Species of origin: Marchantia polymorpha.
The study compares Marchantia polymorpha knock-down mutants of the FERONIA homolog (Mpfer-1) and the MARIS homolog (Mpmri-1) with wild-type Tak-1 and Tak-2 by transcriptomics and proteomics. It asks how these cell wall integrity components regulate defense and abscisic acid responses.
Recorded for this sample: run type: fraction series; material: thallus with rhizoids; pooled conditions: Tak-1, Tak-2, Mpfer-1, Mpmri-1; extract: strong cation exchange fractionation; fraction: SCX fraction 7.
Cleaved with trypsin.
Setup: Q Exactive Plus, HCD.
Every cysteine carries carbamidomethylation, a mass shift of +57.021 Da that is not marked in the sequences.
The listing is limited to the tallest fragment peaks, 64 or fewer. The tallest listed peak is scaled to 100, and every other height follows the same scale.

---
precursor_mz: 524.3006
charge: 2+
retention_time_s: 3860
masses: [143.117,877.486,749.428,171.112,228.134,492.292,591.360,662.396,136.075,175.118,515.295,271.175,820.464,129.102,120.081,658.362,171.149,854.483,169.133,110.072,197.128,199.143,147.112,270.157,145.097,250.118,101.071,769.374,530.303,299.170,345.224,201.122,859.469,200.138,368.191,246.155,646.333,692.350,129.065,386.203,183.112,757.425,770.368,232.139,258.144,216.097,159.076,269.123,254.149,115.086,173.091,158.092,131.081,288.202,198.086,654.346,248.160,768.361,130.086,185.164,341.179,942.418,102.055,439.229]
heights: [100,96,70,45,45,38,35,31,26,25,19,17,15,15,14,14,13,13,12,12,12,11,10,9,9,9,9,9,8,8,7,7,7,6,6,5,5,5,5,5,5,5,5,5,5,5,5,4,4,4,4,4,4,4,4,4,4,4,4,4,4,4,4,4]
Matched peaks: y1 +R at 175.118; y2 +A at 246.155; y3 +V at 345.224; y4 +F at 492.292; y5 +V at 591.360; y6 +A at 662.396; y7 +S at 749.428; y8 +A at 820.464; y9 +G at 877.486; b2 +GL at 171.112; b3 +G at 228.134; b4 +A at 299.170; b5 +S at 386.203; y1-NH3 at 158.092; y9-H2O at 859.469; b5-H2O at 368.191; b6-H2O at 439.229; a2 at 143.117; a3 at 200.138; a4 at 271.175; p-H2O²⁺ at 515.295; int. GA-CO at 101.071; int. GA at 129.065; int. AS-CO at 131.081; int. AS at 159.076; int. GAS-H2O at 198.086; int. GAS at 216.097; int. SAV at 258.144; imm. F at 120.081
Rank 1: GLGASAVFVAR
Est. probability: 99%
Modifications: none
Chemical formula: C47H78N14O13
Error: -0.6 ppm
Backbone bonds with an ion: 9 of 10
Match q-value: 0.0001
Stretches of unproven order: G1-L2